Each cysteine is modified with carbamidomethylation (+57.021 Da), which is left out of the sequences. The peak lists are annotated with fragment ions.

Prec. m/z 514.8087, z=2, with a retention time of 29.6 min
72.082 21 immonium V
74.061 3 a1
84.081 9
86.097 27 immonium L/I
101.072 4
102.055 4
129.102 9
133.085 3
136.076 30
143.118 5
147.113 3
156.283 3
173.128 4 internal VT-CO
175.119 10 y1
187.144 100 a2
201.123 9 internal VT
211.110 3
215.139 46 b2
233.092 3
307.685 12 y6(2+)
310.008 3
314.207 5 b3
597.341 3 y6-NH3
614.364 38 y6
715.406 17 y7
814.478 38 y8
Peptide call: TIVTPGALTR (0.90)
Formula: C45H81N13O14; Precursor error: +0.2 ppm; Matched intensity: 81%; Bonds covered: 4 of 9; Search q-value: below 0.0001; Neutral mass: 1027.603 Da; Residues the ladder does not order: T1-I2, P5-T9

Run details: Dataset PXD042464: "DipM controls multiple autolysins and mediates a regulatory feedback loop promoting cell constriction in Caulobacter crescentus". The sample is from Caulobacter vibrioides. The study maps protein interaction partners of the cell-division regulator DipM and its autolysin targets in Caulobacter crescentus by crosslinking co-immunoprecipitation and mass spectrometry. These runs belong to the SdpA-FLAG bait experiment, in which the FLAG-tagged lytic transglycosylase SdpA is compared with an untagged SdpA control strain. Conditions of this sample: strain: NA1000 derivative; material: cells; extract: anti-FLAG co-immunoprecipitation after formaldehyde crosslinking. Protease used: trypsin. Spectra from Q Exactive Plus, fragmentation method HCD.